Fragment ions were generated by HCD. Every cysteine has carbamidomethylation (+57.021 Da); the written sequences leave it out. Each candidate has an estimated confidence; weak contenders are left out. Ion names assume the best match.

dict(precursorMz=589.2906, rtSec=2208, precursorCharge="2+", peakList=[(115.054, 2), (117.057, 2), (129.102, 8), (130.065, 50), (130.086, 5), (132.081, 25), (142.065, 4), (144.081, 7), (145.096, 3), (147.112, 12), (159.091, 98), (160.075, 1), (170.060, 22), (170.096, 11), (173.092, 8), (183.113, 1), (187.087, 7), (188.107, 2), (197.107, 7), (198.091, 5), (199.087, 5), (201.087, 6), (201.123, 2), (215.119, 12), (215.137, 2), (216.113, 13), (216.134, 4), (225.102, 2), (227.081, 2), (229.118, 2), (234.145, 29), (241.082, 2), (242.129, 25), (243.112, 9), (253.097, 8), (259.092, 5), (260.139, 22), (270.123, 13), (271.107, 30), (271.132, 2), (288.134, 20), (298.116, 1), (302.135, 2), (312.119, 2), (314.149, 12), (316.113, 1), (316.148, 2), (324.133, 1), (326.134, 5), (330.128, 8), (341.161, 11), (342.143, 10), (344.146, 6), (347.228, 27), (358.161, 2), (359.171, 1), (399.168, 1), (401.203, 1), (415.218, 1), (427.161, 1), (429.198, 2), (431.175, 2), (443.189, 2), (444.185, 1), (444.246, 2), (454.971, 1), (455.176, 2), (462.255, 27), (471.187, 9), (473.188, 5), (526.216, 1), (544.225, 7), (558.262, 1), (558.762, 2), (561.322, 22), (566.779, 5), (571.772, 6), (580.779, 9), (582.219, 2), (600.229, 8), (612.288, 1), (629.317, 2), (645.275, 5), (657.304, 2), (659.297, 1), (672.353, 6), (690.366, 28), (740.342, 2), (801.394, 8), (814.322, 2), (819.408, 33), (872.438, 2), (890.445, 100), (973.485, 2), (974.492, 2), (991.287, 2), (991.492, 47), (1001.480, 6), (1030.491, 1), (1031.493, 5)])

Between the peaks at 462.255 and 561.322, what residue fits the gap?
A gap of 99.067 fits valine (V), residue mass 99.068.

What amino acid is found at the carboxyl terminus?
Lysine, i.e. K.

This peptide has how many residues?
Length: 10 residues.

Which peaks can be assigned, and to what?
129.102 is y1-H2O | 130.086 is y1-NH3 | 145.096 is int(TA-CO) | 147.112 is y1 | 159.091 is W immonium | 173.092 is int(TA) | 183.113 is int(LS-H2O) | 201.087 is int(AE) | 201.123 is int(LS) | 216.134 is y2-H2O | 229.118 is int(EV) | 234.145 is y2 | 241.082 is int(EE-H2O) | 259.092 is int(EE) | 260.139 is a2 | 270.123 is b2-H2O | 288.134 is b2 | 302.135 is int(TAE) | 312.119 is int(AEE-H2O) | 316.148 is int(DLS) | 326.134 is int(EVD-H2O) | 330.128 is int(AEE) | 341.161 is b3-H2O | 344.146 is int(EVD) | 347.228 is y3 | 358.161 is int(EEV) | 359.171 is b3 | 401.203 is y7-H2O++ | 415.218 is int(VDLS) | 429.198 is int(AEEV) | 431.175 is int(TAEE) | 444.246 is y4-H2O | 462.255 is y4 | 473.188 is int(EEVD) | 561.322 is y5 | 580.779 is parent-NH3++ | 672.353 is y6-H2O | 690.366 is y6 | 801.394 is y7-H2O | 819.408 is y7 | 872.438 is y8-H2O | 890.445 is y8 | 973.485 is y9-H2O | 991.492 is y9

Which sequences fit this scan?
WTAEEVDLSK (confidence 99%)

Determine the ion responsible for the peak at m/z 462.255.
The identity of the m/z 462.255 peak is y4: the last 4 residues (DLSK), charge 1+.